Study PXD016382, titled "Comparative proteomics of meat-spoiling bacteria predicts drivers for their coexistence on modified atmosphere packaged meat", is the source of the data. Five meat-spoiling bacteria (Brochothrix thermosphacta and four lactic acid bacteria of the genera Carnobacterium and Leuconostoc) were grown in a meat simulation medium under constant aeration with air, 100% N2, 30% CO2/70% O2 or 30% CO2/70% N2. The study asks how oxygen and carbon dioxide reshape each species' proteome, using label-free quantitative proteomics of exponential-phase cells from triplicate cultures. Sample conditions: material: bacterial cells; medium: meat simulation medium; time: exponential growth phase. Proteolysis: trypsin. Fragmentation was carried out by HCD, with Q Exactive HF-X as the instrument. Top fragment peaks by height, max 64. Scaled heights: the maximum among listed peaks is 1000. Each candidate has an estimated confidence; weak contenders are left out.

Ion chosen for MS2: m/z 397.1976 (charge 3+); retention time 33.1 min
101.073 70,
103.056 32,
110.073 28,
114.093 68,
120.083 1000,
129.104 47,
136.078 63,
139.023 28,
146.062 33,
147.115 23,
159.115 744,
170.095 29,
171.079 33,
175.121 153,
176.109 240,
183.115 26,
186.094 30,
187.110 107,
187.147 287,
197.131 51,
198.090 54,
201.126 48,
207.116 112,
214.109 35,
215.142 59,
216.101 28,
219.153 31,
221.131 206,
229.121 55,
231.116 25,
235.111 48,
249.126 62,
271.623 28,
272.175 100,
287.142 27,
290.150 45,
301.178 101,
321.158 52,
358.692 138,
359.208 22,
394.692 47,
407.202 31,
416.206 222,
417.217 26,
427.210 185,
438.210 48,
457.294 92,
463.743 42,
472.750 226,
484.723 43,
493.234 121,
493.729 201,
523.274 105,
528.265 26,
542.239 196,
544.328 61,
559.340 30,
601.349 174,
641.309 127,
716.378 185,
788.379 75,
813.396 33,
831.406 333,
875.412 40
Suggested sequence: SVQSFVDHDR
Match probability: 99%
Monoisotopic mass: 1188.5523 Da
Matched intensity: 50%
Cleavages seen: 8 of 9
Observed mass: 1188.571 Da
Order not fixed by the main ion series: S1-V2
Fragment matches: 175.121 (y1), 290.150 (y2), 427.210 (y3), 214.109 (y3^2), 542.239 (y4), 271.623 (y4^2), 641.309 (y5), 321.158 (y5^2), 788.379 (y6), 394.692 (y6^2), 875.412 (y7), 438.210 (y7^2), 187.110 (b2), 493.234 (y8-H2O^2), 493.729 (y8-NH3^2), 159.115 (a2), 198.090 (internal QS-H2O), 207.116 (internal SF-CO), 216.101 (internal QS), 235.111 (internal SF), 101.073 (imm(Q)), 110.073 (imm(H)), 120.083 (imm(F))